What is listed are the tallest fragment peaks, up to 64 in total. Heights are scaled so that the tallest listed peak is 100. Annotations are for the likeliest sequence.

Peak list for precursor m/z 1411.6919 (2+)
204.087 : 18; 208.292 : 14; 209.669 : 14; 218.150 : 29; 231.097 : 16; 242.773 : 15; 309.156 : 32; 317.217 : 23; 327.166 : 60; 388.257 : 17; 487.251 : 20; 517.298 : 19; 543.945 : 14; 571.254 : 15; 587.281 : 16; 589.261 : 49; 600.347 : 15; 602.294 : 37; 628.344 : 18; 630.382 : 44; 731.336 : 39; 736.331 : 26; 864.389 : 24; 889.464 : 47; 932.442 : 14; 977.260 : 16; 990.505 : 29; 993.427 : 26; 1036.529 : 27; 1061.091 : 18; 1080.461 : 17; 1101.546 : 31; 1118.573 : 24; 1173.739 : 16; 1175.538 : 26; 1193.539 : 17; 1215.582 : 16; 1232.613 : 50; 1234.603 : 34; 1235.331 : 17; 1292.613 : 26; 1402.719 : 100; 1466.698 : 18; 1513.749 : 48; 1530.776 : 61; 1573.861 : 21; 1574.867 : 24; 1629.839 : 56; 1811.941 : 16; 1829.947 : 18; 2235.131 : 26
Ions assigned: {"218.150": "y2 +AK", "317.217": "y3 +V", "388.257": "y4 +A", "517.298": "y5 +E", "630.382": "y6 +L", "889.464": "y9 +GSD", "990.505": "y10 +T", "1118.573": "y11 +Q", "1232.613": "y12 +N", "1402.719": "y14 +GL", "1530.776": "y15 +Q", "1629.839": "y16 +V", "1829.947": "y18 +SI", "589.261": "b5", "736.331": "b6 +F", "864.389": "b7 +Q", "993.427": "b8 +E", "1080.461": "b9 +S", "1193.539": "b10 +I", "1292.613": "b11 +V", "1101.546": "y11-NH3", "1215.582": "y12-NH3", "1513.749": "y15-NH3", "1811.941": "y18-H2O", "571.254": "b5-H2O", "1175.538": "b10-H2O", "309.156": "internal PTQ-H2O", "327.166": "internal PTQ", "602.294": "internal PTQFQ", "731.336": "internal PTQFQE"}
Best hit: FDPTQFQESIVQGLNQTGSDLEAVAK
Conf.: 0.99
Other contenders: nothing close
PTMs: none; Molecular formula: C123H192N32O44; Theoretical neutral mass: 2821.3770 Da; Intensity explained: 72%; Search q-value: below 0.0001; Precursor neutral mass: 2821.369 Da

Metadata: Sample origin: Dicentrarchus labrax. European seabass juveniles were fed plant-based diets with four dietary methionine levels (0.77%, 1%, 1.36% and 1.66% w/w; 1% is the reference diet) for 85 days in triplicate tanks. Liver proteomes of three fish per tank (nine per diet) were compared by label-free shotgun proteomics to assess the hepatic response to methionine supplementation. The proteins had been digested by trypsin. Acquisition instrument: Q Exactive.